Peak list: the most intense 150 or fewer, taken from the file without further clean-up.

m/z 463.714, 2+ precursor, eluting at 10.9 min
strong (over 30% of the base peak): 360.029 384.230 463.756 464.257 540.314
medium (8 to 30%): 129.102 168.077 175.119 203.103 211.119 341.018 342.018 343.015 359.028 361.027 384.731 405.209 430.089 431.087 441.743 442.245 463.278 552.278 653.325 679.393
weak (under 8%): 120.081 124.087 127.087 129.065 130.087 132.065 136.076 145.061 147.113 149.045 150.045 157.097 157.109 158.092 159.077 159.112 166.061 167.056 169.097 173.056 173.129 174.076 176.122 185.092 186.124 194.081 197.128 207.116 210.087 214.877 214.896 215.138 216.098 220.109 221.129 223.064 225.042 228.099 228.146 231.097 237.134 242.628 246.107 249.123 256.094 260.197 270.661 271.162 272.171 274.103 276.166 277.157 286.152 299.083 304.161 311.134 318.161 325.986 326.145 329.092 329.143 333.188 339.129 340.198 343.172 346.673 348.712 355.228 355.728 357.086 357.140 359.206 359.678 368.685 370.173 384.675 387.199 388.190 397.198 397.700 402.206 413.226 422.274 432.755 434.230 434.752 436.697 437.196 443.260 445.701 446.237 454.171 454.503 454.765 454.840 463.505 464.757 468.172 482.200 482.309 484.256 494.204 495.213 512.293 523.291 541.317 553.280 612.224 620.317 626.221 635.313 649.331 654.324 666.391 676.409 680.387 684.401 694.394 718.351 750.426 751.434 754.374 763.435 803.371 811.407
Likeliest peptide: DGTTFTER
Match confidence: very high, 99%
PTMs: none; Elemental formula: C38H59N11O16; Calculated mass: 925.4141 Da; Share of listed intensity explained: 15%; Bond coverage: 6 of 7; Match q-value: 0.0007; Species: Mus musculus; Measured neutral mass: 925.413 Da
What each peak is: y(1) = 175.119, y(2) = 304.161, y(3) = 405.209, y(4) = 552.278, y(5) = 653.325, y(6) = 754.374, b(2) = 173.056, b(3) = 274.103, y(1)-H2O = 157.109, y(1)-NH3 = 158.092, y(2)-H2O = 286.152, y(3)-H2O = 387.199, y(5)-H2O = 635.313, y(5)-H2O 2+ = 318.161, y(6)-H2O 2+ = 368.685, y(7)-H2O 2+ = 397.198, b(3)-H2O = 256.094, b(4)-H2O = 357.140, a(2) = 145.061, a(3) = 246.107, immonium F = 120.081, y(1) isotope = 176.122, y(7)-H2O 2+ isotope = 397.700, y(4) isotope = 553.280, y(5) isotope = 654.324

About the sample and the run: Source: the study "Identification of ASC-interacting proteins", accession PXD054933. The biological source of the sample is Mus musculus. Recorded for this sample: material: bone marrow-derived macrophages; genotype: Asc knockout; treatment: LPS plus ATP; dose: LPS 500 ng/mL, ATP 5 mM; extract: anti-ASC immunoprecipitation. Protease for the digest: trypsin. Data were collected with HCD fragmentation on Q Exactive HF.